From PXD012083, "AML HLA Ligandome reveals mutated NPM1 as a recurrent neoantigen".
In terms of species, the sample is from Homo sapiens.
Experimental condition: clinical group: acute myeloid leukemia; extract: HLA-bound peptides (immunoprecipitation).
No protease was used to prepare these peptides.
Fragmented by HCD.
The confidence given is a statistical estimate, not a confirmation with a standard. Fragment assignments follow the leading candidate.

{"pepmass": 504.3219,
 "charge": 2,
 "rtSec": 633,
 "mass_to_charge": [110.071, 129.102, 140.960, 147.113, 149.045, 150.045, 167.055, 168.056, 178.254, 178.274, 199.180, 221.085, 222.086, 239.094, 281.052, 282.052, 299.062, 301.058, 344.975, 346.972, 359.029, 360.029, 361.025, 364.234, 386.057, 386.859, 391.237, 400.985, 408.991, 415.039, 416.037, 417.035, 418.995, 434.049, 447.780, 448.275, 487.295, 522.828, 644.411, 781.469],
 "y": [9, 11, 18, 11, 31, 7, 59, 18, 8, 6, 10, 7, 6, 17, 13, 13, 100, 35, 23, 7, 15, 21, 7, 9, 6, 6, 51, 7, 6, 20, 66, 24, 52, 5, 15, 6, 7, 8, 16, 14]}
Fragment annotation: 147.113 -> y(1) +K; 644.411 -> y(6); 781.469 -> y(7) +H; 391.237 -> y(7)(2+); 447.780 -> y(8)(2+) +L; 364.234 -> b(3) +ILH; 129.102 -> y(1)-H2O; 199.180 -> a(2); 110.071 -> H immonium
Putative peptide: ILHAKVAQK [medium, 70%] or IIHRVLEK [very low, 30%]
Neutral mass: 1006.629 Da